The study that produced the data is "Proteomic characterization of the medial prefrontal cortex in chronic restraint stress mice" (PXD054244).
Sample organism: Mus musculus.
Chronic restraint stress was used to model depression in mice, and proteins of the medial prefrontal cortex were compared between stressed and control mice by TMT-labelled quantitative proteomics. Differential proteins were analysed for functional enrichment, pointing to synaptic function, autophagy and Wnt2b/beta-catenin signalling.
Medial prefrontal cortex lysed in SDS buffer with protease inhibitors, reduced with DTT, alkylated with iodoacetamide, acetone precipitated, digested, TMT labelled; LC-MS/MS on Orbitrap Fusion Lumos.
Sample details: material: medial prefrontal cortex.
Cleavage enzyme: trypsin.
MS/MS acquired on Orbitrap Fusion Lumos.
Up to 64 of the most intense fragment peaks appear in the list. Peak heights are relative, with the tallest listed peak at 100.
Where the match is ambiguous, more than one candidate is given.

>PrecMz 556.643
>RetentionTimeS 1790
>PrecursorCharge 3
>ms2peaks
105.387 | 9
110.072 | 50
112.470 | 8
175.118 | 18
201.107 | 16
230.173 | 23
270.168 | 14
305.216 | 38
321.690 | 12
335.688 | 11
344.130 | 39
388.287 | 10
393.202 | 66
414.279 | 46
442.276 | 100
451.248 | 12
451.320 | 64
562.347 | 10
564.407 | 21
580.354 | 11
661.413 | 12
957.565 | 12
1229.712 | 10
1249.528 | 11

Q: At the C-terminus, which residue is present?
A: Lysine, i.e. K.

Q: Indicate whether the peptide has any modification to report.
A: Yes. Mods: a TMTpro tag on the N-terminus and a TMTpro tag on K9.

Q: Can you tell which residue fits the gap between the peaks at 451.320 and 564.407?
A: The peaks are 113.087 apart, matching leucine or isoleucine (L/I) with residue mass 113.084.

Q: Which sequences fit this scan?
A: (+304.21)-HPMDMSTIK(+304.21)
Confidence in the match: 99%

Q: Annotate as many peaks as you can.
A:
| m/z | ion |
|---|---|
| 451.32 | y1 +K(+304.21) |
| 564.41 | y2 +I |
| 442.28 | b1 +(+304.21)-H |
| 270.17 | b2++ +P |
| 335.69 | b3++ +M |
| 393.20 | b4++ +D |
| 414.28 | a1 |
| 344.13 | int PMD |
| 110.07 | immonium H |
| 305.22 | intact tag |

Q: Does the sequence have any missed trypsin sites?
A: No, none.

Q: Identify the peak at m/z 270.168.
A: You are looking at b2++ at m/z 270.168, which corresponds to the first 2 residues (HP), charge 2+.

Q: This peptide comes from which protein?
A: Bromodomain-containing protein 4 (Brd4, Q9ESU6), residues 397 to 405.